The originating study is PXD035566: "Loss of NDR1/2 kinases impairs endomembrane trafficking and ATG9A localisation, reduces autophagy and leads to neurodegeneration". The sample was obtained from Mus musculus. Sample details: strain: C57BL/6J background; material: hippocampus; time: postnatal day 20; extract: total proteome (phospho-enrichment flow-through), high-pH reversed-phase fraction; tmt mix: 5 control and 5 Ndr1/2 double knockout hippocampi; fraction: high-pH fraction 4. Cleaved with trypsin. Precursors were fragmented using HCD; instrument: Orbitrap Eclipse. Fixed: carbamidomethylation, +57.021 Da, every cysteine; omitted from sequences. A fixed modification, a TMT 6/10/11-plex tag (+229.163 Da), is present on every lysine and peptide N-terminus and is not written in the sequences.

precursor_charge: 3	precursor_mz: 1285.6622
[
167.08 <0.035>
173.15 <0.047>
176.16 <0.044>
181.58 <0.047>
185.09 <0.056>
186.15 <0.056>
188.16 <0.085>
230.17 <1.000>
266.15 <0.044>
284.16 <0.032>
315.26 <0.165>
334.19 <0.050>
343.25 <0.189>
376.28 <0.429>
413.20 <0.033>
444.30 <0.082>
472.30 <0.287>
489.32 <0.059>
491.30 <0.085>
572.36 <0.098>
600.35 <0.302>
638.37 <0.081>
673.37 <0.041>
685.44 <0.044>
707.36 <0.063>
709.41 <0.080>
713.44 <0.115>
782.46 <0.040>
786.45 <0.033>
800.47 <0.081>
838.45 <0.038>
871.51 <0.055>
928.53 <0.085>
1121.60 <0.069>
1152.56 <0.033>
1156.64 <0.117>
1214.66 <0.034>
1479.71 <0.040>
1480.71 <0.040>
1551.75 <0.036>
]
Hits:
* LEQLSAGLDGPPRGCGEVNGVNGGVAPSVEAFDK 0.90
Mods: only the fixed ones
Chemical formula: C160[13C]8H270N44[15N]2O55S
Calculated mass: 3853.9674 Da
Mass error: -0.7 ppm
Explained intensity: 84%
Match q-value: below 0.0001
Protein match: Adenylyl cyclase-associated protein 2 (Cap2, Q9CYT6)
Organism: Mus musculus
Measured neutral mass: 3853.965 Da
Stretches of unproven order: L8-D9, G10-A26, P27-V29
Explained peaks:
376.28	y1
491.30	y2
638.37	y3
709.41	y4
838.45	y5
1121.60	y8
343.25	b1
472.30	b2
600.35	b3
713.44	b4
800.47	b5
871.51	b6
928.53	b7
1156.64	b9
782.46	b5-H2O
315.26	a1
444.30	a2
572.36	a3
685.44	a4
167.08	int PS-H2O
185.09	int PS
266.15	int PSV-H2O
284.16	int PSV
413.20	int PSVE
230.17	cleaved tag